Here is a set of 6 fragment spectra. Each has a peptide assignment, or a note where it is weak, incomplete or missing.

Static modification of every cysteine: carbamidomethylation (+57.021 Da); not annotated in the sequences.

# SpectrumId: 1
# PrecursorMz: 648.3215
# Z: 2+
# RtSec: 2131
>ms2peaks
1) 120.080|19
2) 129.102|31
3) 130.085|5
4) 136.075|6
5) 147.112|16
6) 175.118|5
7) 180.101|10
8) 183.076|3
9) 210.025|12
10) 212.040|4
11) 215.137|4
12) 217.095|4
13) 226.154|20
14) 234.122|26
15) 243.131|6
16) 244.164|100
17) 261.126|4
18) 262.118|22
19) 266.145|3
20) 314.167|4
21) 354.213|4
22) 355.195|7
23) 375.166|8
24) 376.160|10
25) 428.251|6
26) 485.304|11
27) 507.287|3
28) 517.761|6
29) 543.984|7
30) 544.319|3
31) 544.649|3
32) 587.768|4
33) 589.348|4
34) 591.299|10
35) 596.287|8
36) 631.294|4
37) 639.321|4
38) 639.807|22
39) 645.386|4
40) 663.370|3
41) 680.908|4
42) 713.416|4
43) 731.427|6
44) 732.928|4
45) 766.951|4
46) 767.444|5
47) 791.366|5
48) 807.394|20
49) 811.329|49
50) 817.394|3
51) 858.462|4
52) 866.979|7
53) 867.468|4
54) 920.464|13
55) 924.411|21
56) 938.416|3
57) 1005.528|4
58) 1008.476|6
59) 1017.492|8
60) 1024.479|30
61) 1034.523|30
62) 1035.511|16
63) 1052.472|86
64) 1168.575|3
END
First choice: NFNIGQDIQPK plus a sodium ion in place of a proton (+21.982 Da), site not determined, fairly high
Peak identities: 147.112 is y1 | 244.164 is y2 | 485.304 is y4 | 807.394 is y7 | 1034.523 is y9 | 517.761 is y9 2+ | 591.299 is y10 2+ | 262.118 is b2 | 376.160 is b3 | 811.329 is b7 | 924.411 is b8 | 1052.472 is b9 | 129.102 is y1-H2O | 130.085 is y1-NH3 | 226.154 is y2-H2O | 354.213 is y3-H2O | 355.195 is y3-NH3 | 1017.492 is y9-NH3 | 234.122 is a2 | 1024.479 is a9 | 639.321 is prec-H2O 2+ | 639.807 is prec-NH3 2+ | 120.080 is immonium F

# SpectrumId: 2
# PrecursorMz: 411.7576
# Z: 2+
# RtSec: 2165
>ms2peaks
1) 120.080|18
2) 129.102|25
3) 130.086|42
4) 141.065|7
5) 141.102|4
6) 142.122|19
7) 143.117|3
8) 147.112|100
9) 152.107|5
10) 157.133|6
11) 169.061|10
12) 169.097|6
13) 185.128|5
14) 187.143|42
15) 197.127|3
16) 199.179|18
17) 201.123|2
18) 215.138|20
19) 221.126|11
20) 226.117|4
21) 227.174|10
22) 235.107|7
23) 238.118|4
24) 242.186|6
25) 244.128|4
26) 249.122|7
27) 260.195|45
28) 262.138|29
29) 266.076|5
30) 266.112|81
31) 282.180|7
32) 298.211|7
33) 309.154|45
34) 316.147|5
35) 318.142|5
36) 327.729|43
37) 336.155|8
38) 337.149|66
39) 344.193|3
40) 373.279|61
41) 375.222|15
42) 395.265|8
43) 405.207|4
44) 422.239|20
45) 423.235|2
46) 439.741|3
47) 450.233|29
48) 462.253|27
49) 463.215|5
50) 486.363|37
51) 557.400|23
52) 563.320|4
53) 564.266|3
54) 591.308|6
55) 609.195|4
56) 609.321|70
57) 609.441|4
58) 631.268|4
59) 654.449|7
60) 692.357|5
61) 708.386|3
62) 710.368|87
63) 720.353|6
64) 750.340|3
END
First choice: [Glu->pyro-Glu]-EGPALLIK, medium
Peak identities: 147.112 is y1 | 260.195 is y2 | 373.279 is y3 | 486.363 is y4 | 557.400 is y5 | 654.449 is y6 | 327.729 is y6 2+ | 169.061 is b2 | 266.112 is b3 | 337.149 is b4 | 450.233 is b5 | 563.320 is b6 | 129.102 is y1-H2O | 130.086 is y1-NH3 | 242.186 is y2-H2O | 141.065 is a2 | 238.118 is a3 | 309.154 is a4 | 422.239 is a5 | 141.102 is int. PA-CO | 157.133 is int. AL-CO | 169.097 is int. PA | 185.128 is int. AL | 199.179 is int. LL-CO | 226.117 is int. GPA | 227.174 is int. LL | 282.180 is int. PAL | 298.211 is int. ALL | 395.265 is int. PALL

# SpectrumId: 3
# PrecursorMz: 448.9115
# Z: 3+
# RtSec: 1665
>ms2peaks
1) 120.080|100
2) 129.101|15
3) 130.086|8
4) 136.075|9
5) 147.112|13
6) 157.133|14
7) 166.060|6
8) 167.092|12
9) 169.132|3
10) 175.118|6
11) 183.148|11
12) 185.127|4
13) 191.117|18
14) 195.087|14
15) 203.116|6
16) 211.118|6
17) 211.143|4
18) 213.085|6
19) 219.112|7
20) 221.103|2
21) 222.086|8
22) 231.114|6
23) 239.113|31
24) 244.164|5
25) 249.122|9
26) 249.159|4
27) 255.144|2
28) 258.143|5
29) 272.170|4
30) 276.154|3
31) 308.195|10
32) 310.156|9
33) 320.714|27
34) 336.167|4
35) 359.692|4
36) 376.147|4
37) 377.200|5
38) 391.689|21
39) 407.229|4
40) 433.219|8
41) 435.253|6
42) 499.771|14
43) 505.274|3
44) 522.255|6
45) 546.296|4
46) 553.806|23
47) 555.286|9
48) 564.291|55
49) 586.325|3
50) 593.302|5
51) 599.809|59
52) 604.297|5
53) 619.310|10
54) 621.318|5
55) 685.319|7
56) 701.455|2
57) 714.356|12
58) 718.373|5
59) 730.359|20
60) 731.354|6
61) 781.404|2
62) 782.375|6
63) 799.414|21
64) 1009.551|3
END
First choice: THPPIPT[Dehydrated]EITEK, low / THPPIPTE[Dehydrated]ITEK, very low
Peak identities under the best match: 147.112 is y1 | 276.154 is y2 | 377.200 is y3 | 799.414 is y7 | 1009.551 is y9 | 505.274 is y9 2+ | 553.806 is y10 2+ | 239.113 is b2 | 336.167 is b3 | 433.219 is b4 | 546.296 is b5 | 599.809 is b11 2+ | 129.101 is y1-H2O | 130.086 is y1-NH3 | 258.143 is y2-H2O | 781.404 is y7-H2O | 221.103 is b2-H2O | 211.118 is a2 | 308.195 is int. PPI

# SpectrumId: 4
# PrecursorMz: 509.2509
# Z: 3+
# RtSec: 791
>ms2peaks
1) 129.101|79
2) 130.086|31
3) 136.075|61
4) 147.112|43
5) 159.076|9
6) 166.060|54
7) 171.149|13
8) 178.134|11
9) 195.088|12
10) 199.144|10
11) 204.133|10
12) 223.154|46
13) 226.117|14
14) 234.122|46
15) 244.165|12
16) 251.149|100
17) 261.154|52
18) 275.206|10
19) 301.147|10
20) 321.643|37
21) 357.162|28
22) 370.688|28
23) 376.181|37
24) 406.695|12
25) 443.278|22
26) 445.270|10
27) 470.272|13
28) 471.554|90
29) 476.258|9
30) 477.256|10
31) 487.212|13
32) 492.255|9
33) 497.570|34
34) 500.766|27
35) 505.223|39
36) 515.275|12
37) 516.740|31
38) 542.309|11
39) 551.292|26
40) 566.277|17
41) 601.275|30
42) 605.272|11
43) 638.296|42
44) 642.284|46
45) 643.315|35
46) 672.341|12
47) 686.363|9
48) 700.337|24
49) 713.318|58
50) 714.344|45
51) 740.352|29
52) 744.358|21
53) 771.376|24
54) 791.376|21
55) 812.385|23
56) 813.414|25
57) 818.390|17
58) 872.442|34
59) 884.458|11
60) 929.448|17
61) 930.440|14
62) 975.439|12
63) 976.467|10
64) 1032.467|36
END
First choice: LHGSVGYVAHEN[Deamidated]GGK, high
Peak identities: 147.112 is y1 | 204.133 is y2 | 261.154 is y3 | 376.181 is y4 | 505.223 is y5 | 642.284 is y6 | 321.643 is y6 2+ | 713.318 is y7 | 357.162 is y7 2+ | 812.385 is y8 | 406.695 is y8 2+ | 975.439 is y9 | 1032.467 is y10 | 516.740 is y10 2+ | 566.277 is y11 2+ | 638.296 is y13 2+ | 471.554 is y14 3+ | 251.149 is b2 | 551.292 is b6 | 714.344 is b7 | 813.414 is b8 | 884.458 is b9 | 129.101 is y1-H2O | 130.086 is y1-NH3 | 487.212 is y5-H2O | 601.275 is y12-NH3 2+ | 476.258 is b5-H2O | 223.154 is a2 | 686.363 is a7 | 195.088 is int. HG | 301.147 is int. GSVG | 136.075 is immonium Y

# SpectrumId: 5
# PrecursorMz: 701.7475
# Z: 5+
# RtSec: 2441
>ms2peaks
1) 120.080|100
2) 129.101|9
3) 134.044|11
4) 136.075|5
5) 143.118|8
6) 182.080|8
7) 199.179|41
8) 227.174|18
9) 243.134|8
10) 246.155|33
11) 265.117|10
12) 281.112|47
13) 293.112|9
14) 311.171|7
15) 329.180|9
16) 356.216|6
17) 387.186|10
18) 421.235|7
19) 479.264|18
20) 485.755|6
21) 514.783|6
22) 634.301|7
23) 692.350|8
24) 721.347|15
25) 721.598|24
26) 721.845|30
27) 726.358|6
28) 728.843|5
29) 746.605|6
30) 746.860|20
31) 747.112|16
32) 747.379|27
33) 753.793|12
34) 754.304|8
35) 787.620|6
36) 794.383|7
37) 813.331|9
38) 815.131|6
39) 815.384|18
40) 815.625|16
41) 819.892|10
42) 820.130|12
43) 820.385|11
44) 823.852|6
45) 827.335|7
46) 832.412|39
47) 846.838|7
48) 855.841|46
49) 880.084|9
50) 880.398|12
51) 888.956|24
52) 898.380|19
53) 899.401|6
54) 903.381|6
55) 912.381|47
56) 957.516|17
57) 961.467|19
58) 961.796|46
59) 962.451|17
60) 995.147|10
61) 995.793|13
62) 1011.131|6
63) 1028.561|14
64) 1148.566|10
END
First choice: IIEYTPTSRPTPQAACQHAFFDELRNPDAR picked at isotope +3, fairly high
Peak identities: 246.155 is y2 | 421.235 is y7 2+ | 485.755 is y8 2+ | 794.383 is y13 2+ | 961.467 is y25 3+ | 995.147 is y26 3+ | 227.174 is b2 | 356.216 is b3 | 199.179 is a2 | 387.186 is int. TPTS | 120.080 is immonium F | 136.075 is immonium Y | 961.796 is y25 3+ M+1

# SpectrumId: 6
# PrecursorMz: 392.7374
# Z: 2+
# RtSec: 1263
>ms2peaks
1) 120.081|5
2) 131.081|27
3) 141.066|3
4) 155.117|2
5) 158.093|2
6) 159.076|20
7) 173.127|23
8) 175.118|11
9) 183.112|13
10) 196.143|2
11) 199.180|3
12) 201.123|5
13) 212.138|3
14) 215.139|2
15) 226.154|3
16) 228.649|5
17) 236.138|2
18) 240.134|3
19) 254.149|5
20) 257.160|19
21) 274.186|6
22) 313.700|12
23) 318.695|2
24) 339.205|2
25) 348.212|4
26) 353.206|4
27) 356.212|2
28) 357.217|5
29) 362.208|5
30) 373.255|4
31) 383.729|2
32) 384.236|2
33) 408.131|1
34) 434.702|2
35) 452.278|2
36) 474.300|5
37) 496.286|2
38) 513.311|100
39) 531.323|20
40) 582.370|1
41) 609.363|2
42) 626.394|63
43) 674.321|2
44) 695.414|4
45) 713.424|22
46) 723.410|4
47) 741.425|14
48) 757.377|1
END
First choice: no peptide assigned

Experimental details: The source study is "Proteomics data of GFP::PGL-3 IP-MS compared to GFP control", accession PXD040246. Sample from Caenorhabditis elegans. Recorded for this sample: material: embryos; treatment: heat stress (26 °C); extract: GFP-Trap immunoprecipitation. The digesting enzyme was trypsin. Data were collected with HCD fragmentation on Orbitrap Exploris 480.